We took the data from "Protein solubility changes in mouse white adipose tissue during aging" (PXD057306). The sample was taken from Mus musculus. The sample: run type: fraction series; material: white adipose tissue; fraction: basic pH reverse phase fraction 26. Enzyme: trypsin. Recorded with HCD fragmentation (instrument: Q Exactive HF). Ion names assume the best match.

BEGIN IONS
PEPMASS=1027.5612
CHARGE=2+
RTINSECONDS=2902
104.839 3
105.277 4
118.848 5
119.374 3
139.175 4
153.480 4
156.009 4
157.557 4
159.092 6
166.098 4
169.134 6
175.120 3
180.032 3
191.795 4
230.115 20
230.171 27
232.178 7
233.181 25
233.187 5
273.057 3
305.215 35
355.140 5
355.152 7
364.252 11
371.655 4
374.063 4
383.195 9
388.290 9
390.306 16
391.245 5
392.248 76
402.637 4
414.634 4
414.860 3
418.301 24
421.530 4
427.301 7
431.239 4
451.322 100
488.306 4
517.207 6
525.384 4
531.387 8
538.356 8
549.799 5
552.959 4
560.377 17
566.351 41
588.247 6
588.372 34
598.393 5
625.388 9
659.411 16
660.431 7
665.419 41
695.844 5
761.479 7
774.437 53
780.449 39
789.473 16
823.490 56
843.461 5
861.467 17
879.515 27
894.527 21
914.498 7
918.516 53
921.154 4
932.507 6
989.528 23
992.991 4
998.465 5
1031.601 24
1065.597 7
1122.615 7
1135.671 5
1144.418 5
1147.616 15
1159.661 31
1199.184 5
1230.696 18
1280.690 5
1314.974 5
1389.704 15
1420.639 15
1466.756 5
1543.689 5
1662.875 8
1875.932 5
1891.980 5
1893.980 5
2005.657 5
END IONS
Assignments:
159.092 → imm W
305.215 → whole tag
364.252 → a1
383.195 → internal PVAD
392.248 → b1
451.322 → y1
560.377 → a3
566.351 → y2
588.372 → b3
659.411 → b4
665.419 → y3
774.437 → b5
780.449 → y4
843.461 → b6-H2O
861.467 → b6
879.515 → y5
914.498 → b7-H2O
932.507 → b7
989.528 → b8
1065.597 → y6
1122.615 → y7
1280.690 → y9
1389.704 → b11
1466.756 → y11
1662.875 → y13
Putative IDs:
1. [+304.2071]-SPVADSAGWVDVDK[+304.2071]: 0.99
Mods: a TMTpro tag on the N-terminus and a TMTpro tag on K14
Monoisotopic mass: 2053.0977 Da
Precursor mass error: +4.9 ppm
Explained intensity: 50%
Cleavages seen: 12 of 13
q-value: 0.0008
From protein: Sulfide:quinone oxidoreductase, mitochondrial (Sqor, Q9R112)
Taxon: Mus musculus
Residues the ladder does not order: P2-V3